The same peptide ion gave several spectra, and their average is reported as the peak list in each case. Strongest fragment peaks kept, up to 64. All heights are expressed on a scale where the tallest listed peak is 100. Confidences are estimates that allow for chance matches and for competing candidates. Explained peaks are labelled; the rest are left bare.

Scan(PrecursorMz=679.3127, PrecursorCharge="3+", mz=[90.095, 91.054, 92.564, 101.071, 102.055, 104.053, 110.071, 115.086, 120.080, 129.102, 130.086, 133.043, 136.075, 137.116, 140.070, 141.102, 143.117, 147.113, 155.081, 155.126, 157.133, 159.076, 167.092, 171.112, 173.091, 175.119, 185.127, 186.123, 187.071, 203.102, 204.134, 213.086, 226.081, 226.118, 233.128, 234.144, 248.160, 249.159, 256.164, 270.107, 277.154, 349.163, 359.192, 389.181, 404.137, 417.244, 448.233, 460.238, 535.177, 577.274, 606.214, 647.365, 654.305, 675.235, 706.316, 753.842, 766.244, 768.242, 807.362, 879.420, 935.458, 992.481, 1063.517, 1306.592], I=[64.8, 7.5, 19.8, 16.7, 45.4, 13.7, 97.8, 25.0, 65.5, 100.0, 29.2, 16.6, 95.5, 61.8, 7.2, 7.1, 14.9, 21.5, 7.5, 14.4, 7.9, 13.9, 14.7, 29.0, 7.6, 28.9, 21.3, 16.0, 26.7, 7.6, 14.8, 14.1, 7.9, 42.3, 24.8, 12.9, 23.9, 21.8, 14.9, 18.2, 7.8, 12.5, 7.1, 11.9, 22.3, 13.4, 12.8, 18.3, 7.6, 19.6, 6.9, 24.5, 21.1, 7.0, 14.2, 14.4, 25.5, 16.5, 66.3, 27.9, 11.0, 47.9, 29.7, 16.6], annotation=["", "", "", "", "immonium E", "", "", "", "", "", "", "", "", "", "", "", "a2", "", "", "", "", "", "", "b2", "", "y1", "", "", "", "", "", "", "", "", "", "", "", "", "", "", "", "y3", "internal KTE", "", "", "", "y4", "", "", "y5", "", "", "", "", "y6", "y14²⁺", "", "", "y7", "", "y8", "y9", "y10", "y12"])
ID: IGETEAENEAGKTEEVCAR (confident, 99%)
Modifications: none | Formula: C81H134N24O35S | Source protein: Triosephosphate isomerase (tpiA, P0A858) | Position in protein: 127-145

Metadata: Sample: Escherichia coli. Spectra were acquired by HCD fragmentation.